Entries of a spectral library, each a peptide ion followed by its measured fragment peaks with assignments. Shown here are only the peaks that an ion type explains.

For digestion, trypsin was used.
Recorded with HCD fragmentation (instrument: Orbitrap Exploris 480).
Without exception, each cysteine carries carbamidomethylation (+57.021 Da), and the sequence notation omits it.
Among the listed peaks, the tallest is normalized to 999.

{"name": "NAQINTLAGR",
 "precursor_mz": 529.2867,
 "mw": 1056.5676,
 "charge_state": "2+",
 "x": [112.087, 157.108, 158.092, 175.118, 186.087, 200.102, 232.140, 303.177, 314.145, 416.261, 427.745, 517.308, 614.324, 631.351, 744.435, 855.468, 872.492],
 "height": [557, 265, 621, 299, 324, 156, 150, 270, 492, 239, 180, 243, 160, 999, 952, 172, 484],
 "label": ["Imm-R-NH3", "y1-H2O", "a2", "y1", "b2", "internal-AQ", "y2", "y3", "b3", "y4", "y8-H2O++", "y5", "y6-NH3", "y6", "y7", "y8-NH3", "y8"]}
ID confidence: 0.90